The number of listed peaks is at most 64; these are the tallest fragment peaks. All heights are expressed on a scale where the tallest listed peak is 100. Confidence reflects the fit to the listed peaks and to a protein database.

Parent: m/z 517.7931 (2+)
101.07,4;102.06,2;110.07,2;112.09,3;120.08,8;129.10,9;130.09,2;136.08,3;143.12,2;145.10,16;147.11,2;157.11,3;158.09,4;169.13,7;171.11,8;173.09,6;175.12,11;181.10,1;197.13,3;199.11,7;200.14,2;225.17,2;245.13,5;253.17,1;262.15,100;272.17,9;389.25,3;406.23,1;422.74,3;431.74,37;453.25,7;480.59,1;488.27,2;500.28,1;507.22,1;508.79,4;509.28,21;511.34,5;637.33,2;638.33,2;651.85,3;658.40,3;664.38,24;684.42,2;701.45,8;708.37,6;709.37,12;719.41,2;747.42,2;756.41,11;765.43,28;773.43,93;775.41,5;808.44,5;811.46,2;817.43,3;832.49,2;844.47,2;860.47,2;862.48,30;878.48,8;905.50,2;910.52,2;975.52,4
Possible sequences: {"RLGAIFDSR": "99%"}
Modified residues: none
Theoretical neutral mass: 1033.5669 Da
Precursor error: +4.6 ppm
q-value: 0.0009
Interpreted peaks:
112.09 → Imm-R-NH3
120.08 → Imm-F
143.12 → int. LG-CO
157.11 → y1-H2O
158.09 → y1-NH3
171.11 → int. LG
175.12 → y1
245.13 → y2-NH3
253.17 → b2-NH3
262.15 → y2
507.22 → y4-NH3
508.79 → prec-H2O++
509.28 → prec-NH3++
511.34 → b5
658.40 → b6
708.37 → y6
756.41 → b7-NH3
773.43 → b7
860.47 → b8
878.48 → y8

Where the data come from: Origin (species): Desulfofundulus sp. TPOSR. Conditions of this sample: strain: TPOSR (DSM 110707); genome: GCF_011393055.1; material: cells; treatment: lactate (20 mM) as electron donor; time: mid-exponential phase. Digestion of the proteins employed trypsin. Fragment spectra were generated by HCD and measured on Orbitrap Exploris 480.